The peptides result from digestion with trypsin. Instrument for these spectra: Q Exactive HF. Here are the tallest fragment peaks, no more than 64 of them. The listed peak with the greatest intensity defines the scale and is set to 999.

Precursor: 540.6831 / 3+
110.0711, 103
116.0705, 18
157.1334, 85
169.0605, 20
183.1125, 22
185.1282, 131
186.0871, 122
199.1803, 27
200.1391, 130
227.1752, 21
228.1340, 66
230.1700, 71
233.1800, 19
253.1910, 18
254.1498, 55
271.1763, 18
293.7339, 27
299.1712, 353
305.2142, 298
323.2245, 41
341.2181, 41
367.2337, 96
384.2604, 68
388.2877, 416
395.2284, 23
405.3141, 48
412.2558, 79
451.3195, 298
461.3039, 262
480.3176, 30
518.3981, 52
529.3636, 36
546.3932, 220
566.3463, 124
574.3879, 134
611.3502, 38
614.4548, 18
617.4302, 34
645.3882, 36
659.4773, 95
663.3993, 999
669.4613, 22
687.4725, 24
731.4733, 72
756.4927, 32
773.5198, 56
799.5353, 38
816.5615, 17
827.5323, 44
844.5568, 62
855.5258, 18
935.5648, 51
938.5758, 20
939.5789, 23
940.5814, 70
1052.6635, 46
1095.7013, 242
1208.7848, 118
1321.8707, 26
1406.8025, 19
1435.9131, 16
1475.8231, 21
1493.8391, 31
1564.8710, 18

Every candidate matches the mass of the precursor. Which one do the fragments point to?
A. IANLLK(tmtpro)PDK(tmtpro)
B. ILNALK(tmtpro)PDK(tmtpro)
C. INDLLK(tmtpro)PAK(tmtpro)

A; IANLLK(tmtpro)PDK(tmtpro). Ion matches (b and y): 10 for A, 8 for B and 2 for C.

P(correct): 99%
Interpreted peaks:
451.3195 y(1)
566.3463 y(2)
663.3993 y(3)
1095.7013 y(4)
1208.7848 y(5)
1321.8707 y(6)
1435.9131 y(7)
185.1282 b(2)
299.1712 b(3)
412.2558 b(4)
645.3882 y(3)-18
395.2284 b(4)-17
157.1334 a(2)
271.1763 a(3)
384.2604 a(4)
186.0871 internal AN
199.1803 internal LL-28
200.1391 internal NL-28
227.1752 internal LL
228.1340 internal NL
341.2181 internal NLL
518.3981 internal LK(tmtpro)-28
546.3932 internal LK(tmtpro)
659.4773 internal LLK(tmtpro)
773.5198 internal NLLK(tmtpro)
305.2142 tag ion